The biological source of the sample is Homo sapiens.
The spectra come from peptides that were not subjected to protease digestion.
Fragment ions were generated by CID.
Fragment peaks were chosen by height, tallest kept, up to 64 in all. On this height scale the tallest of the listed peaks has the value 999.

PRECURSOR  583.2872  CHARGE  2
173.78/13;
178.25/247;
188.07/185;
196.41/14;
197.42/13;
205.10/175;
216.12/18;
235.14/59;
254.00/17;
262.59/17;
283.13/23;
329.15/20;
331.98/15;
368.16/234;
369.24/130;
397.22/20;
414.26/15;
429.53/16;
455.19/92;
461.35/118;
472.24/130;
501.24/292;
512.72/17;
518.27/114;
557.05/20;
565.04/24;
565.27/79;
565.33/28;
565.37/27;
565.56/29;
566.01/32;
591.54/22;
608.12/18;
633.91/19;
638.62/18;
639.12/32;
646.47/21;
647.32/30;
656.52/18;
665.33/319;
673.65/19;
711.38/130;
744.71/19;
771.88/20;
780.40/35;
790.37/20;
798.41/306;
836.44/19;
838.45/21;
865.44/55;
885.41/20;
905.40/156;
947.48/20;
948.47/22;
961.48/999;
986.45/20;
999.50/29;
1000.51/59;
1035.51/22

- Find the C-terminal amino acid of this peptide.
  Tryptophan (W)

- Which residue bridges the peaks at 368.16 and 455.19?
  Peak-to-peak difference 87.03; matches serine (S), residue mass 87.03.

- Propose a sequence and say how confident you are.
  HSYLPLSYW, probability 99%

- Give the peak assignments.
  205.10 y1; 368.16 y2; 455.19 y3; 665.33 y5; 501.24 b4; 711.38 b6; 798.41 b7; 961.48 b8; 647.32 y5-H2O; 780.40 b7-H2O; 472.24 b8-H2O++

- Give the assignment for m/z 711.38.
  That's b6 at m/z 711.38, in other words the first 6 residues (HSYLPL), charge 1+.

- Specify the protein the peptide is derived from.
  Thrombopoietin receptor (MPL, P40238), residues 624 to 632.